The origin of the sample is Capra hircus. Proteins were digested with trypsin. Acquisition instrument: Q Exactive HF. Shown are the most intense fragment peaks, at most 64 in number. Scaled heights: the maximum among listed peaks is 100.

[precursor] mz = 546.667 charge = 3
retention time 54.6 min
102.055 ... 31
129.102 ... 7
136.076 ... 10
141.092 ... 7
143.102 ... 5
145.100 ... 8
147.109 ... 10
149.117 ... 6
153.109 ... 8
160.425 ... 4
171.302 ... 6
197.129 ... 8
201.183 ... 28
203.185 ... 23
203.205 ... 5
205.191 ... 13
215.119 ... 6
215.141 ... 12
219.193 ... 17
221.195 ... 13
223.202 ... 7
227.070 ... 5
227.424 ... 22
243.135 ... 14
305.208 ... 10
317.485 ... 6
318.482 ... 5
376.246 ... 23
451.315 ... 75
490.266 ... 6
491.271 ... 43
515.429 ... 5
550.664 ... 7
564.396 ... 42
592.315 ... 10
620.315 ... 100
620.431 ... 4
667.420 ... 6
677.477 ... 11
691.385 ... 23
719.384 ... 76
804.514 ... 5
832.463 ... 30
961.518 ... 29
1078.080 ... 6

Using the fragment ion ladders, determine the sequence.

The neutral mass calculated from the precursor m/z 546.667 and charge 3+ is 1636.979 Da.

y series, read from the C-terminus, beginning at water plus a proton (19.018):
y1 451.315: +432.297 = K(+304.21)
y2 564.396: +113.081 = L/I
y3 677.477: +113.081 = L/I
From the final y ion to the whole peptide (MH+): 960.51 = residues not identified by this step

b series, N-terminal residue first, counted from a proton (1.007):
b1 376.246: +375.239 = A with the terminal +304.21
b2 491.271: +115.025 = D
b3 620.315: +129.044 = E
b4 719.384: +99.069 = V
b5 832.463: +113.079 = L/I
b6 961.518: +129.055 = E
Beyond the last b ion, up to the whole peptide (MH+, less water): 658.46 = residues not identified by this step

The peptide that matches is [+304.2054]-ADEVLEILK[+304.2054], with a calculated mass of 1636.986 Da. The mass differences alone cannot distinguish L from I.

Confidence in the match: 0.99
Annotated peaks:
- immonium E, 102.055
- whole tag, 305.208
- b1, 376.246
- y1, 451.315
- b2, 491.271
- y2, 564.396
- a3, 592.315
- b3, 620.315
- y3, 677.477
- a4, 691.385
- b4, 719.384
- b5, 832.463
- b6, 961.518